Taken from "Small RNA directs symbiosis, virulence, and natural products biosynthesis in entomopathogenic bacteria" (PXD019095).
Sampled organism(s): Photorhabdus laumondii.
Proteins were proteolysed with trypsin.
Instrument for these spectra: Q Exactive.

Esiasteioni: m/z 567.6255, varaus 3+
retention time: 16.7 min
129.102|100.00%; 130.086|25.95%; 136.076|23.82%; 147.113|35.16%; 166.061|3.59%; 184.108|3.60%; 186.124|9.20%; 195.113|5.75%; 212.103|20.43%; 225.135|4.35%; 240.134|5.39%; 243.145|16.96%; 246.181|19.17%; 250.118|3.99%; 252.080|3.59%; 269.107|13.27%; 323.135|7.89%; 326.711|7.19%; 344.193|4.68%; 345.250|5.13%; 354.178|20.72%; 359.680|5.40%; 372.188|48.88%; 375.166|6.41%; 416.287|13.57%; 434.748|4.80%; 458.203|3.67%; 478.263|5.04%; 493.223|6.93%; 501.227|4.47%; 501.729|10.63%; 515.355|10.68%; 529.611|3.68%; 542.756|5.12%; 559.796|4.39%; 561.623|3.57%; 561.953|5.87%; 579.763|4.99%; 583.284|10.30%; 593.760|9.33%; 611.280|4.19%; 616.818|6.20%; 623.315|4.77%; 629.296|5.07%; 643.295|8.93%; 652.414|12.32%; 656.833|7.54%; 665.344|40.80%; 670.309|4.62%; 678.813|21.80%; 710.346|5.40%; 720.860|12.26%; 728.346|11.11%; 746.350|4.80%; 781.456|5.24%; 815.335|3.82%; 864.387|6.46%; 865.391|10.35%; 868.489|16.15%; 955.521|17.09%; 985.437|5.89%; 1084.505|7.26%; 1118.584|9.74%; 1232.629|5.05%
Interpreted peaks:
| m/z | ion |
|---|---|
| 129.102 | y1-18 |
| 130.086 | y1-17 |
| 136.076 | imm(Y) |
| 147.113 | y1 |
| 184.108 | internal PN-28 |
| 186.124 | internal GK |
| 212.103 | internal PN |
| 225.135 | b3-18 |
| 243.145 | b3 |
| 246.181 | y2 |
| 326.711 | y6(2+) |
| 344.193 | a4 |
| 345.250 | y3 |
| 354.178 | b4-18 |
| 372.188 | b4 |
| 375.166 | internal PNY |
| 416.287 | y4 |
| 434.748 | y8(2+) |
| 478.263 | y9(2+) |
| 515.355 | y5 |
| 529.611 | y14(3+) |
| 559.796 | y10(2+) |
| 561.623 | precursor-18(3+) |
| 561.953 | precursor-17(3+) |
| 583.284 | b6 |
| 593.760 | b11(2+) |
| 616.818 | y11(2+) |
| 643.295 | b12(2+) |
| 652.414 | y6 |
| 656.833 | y12-17(2+) |
| 665.344 | y12(2+) |
| 678.813 | b13(2+) |
| 720.860 | y13-18(2+) |
| 728.346 | b14(2+) |
| 746.350 | b7 |
| 781.456 | y7 |
| 868.489 | y8 |
| 955.521 | y9 |
| 1118.584 | y10 |
| 1232.629 | y11 |
Ranking: {"GGKEPNYSSEHVAVVK": "confident"}
PTMs: none | Monoisotopic mass: 1699.8529 Da | Mass error: +1.0 ppm | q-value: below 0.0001 | Protein match: Phospho-2-dehydro-3-deoxyheptonate aldolase (aroG, A0A6L9JM44) | Taxon: Photorhabdus laumondii